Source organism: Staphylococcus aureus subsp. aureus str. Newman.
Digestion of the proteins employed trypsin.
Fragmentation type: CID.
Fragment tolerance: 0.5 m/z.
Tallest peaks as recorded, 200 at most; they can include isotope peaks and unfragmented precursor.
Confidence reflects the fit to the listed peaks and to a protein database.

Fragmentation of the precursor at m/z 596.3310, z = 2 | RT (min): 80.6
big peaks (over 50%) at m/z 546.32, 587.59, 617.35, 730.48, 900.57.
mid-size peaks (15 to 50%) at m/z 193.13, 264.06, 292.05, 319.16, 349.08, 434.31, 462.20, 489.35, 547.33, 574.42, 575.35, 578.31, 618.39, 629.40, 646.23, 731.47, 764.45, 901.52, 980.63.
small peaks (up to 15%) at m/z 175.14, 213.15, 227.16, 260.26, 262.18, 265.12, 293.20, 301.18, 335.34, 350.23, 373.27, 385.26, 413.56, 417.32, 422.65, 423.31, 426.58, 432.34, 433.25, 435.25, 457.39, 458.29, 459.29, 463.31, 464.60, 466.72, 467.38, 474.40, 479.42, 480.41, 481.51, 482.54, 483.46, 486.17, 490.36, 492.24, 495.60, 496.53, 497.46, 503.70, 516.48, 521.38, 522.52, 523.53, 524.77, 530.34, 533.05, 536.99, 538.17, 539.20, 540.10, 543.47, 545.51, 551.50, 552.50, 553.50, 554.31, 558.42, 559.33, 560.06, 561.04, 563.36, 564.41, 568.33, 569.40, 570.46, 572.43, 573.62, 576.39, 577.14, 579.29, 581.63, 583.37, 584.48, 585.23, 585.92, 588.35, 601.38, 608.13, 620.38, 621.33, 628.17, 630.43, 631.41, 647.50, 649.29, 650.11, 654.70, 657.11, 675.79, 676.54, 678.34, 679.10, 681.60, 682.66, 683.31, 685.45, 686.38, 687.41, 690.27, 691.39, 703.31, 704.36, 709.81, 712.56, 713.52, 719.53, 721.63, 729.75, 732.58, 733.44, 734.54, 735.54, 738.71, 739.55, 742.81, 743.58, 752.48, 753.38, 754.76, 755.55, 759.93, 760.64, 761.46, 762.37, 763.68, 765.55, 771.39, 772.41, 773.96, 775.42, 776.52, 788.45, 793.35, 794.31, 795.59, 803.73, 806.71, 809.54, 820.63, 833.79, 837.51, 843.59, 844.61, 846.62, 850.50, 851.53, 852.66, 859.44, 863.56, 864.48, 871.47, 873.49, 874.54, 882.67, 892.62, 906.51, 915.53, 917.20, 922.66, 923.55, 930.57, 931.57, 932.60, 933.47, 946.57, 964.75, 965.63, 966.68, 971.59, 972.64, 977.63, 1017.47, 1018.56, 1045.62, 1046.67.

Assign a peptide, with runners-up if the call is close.
- [Carbamidomethyl]-YAGILAGGIGSR (prob. 0.90)

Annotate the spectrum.
175.14 y1, 193.13 a1, 262.18 y2, 264.06 a2, 292.05 b2, 319.16 y3, 349.08 b3, 350.23 b3 iso1, 432.34 y4, 433.25 y4 iso1, 434.31 a4, 462.20 b4, 463.31 b4 iso1, 489.35 y5, 490.36 y5 iso1, 546.32 y6, 575.35 b5, 576.39 b5 iso1, 587.59 parent-H2O(2+), 617.35 y7, 618.39 y7 iso1, 646.23 b6, 703.31 b7, 704.36 b7 iso1, 730.48 y8, 731.47 y8 iso1, 843.59 y9, 873.49 b9, 874.54 b9 iso1, 900.57 y10, 901.52 y10 iso1, 930.57 b10, 931.57 b10 iso1, 971.59 y11, 972.64 y11 iso1

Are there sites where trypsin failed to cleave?
The peptide contains none.

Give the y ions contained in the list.
y1, y2, y3, y4, y5, y6, y7, y8, y9, y10 and y11.

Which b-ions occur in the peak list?
b2, b3, b4, b5, b6, b7, b9 and b10.

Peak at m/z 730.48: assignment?
For m/z 730.48, the assignment is y8: the last 8 residues (LAGGIGSR), charge 1+.